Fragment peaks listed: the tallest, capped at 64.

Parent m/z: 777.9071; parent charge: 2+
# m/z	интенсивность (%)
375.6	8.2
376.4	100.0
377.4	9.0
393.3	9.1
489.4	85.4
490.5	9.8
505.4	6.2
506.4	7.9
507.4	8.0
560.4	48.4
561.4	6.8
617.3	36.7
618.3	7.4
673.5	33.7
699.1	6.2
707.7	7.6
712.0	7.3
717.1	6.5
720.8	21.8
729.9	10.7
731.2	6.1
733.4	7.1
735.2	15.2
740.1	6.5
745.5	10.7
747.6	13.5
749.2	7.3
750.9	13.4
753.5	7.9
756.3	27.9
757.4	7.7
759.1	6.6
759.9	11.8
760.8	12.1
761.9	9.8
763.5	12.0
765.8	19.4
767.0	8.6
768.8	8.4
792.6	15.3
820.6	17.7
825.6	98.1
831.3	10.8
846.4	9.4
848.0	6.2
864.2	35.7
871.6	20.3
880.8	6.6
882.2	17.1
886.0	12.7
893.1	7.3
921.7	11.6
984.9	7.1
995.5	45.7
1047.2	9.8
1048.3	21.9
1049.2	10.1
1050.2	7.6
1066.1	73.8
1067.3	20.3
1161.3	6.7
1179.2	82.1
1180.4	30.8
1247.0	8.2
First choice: (+229.16)-M(+15.99)EQMREEK(+229.16) - uncertain / (+229.16)-MEQM(+15.99)REEK(+229.16) - uncertain
From protein: Leucine-rich repeat and calponin homology domain-containing protein 1 (LRCH1, Q9Y2L9) | Location: 573-580 | Measured neutral mass: 1553.800 Da
Peak assignments, assuming the first: 376.4 is y1+ | 505.4 is y2+ | 506.4 is b2+ | 617.3 is b3-NH3+ | 618.3 is b3-NH3+ M+1 | 768.8 is parent-H2O++ | 921.7 is y5+ or b5+

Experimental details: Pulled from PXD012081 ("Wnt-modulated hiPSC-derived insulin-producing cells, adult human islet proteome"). Material from Homo sapiens was analysed. The sample: run type: fraction series; material: hiPSC-derived pancreatic endocrine cells and adult pancreatic islets (mixed in TMT pool); extract: basic pH reversed-phase peptide fraction. Proteins were subjected to digestion with trypsin. The mass spectrometer used was Orbitrap Fusion, with CID as the fragmentation method. Fragment m/z values are accurate only to about 0.5.